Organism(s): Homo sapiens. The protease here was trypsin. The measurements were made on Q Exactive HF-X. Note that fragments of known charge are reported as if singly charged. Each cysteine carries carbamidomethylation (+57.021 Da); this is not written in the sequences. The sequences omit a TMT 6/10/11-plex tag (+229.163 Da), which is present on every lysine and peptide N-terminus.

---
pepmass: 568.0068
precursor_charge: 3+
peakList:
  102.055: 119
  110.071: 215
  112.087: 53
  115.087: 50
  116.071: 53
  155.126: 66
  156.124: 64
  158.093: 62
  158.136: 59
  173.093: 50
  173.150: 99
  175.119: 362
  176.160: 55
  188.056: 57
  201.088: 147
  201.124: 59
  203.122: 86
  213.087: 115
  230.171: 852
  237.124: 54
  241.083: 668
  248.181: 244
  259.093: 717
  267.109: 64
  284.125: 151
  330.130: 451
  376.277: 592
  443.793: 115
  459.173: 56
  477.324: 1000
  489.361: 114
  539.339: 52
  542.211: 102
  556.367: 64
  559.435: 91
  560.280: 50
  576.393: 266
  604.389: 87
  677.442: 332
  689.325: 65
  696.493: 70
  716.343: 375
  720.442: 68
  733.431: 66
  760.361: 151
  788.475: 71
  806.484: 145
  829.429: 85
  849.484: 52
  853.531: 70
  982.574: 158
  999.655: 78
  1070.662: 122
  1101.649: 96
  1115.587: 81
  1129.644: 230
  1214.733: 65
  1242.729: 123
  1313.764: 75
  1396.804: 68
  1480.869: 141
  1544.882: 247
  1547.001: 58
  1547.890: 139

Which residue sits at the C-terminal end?
That is arginine (R).

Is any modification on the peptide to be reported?
No.

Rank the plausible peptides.
KHEEFIATIR
Conf.: 0.99

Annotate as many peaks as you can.
102.055: E immonium; 110.071: H immonium; 112.087: R-NH3 immonium; 158.093: y(1)-NH3+; 175.119: y(1)+; 230.171: tag ion; 559.435: a(1)+; 696.493: a(2)+; 720.442: y(6)+; 849.484: y(7)+; 853.531: b(3)+; 982.574: b(4)+; 1101.649: a(5)+; 1115.587: y(9)+; 1129.644: b(5)+; 1214.733: a(6)+; 1242.729: b(6)+; 1313.764: b(7)+; 1396.804: b(8)-H2O+

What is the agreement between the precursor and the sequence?
The m/z should be 568.0066 in theory, so the error is +0.4 ppm.

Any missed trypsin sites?
No cut occurred after K1, so the count is 1.